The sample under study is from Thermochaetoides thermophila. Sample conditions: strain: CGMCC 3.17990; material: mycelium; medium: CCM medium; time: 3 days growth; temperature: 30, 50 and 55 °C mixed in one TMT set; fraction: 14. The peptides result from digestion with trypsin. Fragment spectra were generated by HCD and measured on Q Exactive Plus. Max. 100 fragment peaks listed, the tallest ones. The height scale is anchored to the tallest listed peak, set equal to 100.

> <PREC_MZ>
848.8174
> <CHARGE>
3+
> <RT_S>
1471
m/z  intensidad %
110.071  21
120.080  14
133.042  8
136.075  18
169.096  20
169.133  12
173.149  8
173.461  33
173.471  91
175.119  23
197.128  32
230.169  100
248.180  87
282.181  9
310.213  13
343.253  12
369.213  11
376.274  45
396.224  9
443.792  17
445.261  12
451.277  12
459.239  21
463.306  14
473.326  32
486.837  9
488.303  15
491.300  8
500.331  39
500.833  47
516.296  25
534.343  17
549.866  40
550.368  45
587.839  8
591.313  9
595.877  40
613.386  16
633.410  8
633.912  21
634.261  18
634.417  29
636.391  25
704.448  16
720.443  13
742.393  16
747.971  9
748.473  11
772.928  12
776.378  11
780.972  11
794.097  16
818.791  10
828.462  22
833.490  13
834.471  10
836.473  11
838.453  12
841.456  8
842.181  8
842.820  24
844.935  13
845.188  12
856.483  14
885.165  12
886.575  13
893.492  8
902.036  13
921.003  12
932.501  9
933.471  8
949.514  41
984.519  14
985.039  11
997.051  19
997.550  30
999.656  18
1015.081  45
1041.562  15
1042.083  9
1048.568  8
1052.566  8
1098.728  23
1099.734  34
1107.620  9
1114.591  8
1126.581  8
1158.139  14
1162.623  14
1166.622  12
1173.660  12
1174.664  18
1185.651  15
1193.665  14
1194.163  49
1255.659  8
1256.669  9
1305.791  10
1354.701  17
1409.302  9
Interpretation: (+229.16)-TNAPEIQ(+0.98)AAIDK(+229.16)EGAISK(+229.16), near certain, 98%
Error: -4.4 ppm; Protein: ATP synthase subunit alpha (CTHT_0073120, G0SHR7); Location: 515-532; Protein's organism: Chaetomium thermophilum; Order not shown by the fragments: P4-E5, I6-Q7, I10-D11
Matched peaks:
* 230.169 = whole tag
* 376.274 = y1
* 445.261 = b2
* 463.306 = y2
* 488.303 = a3
* 516.296 = b3
* 595.877 = y7²⁺
* 704.448 = y5
* 742.393 = b5
* 780.972 = y11²⁺
* 833.490 = y6
* 838.453 = b6-NH3
* 842.820 = p-H2O³⁺
* 856.483 = b12²⁺
* 902.036 = y13²⁺
* 921.003 = b13²⁺
* 949.514 = b14²⁺
* 984.519 = b7
* 985.039 = b15²⁺
* 1015.081 = y15²⁺
* 1042.083 = y16-NH3²⁺
* 1107.620 = y17²⁺
* 1126.581 = b9
* 1354.701 = b11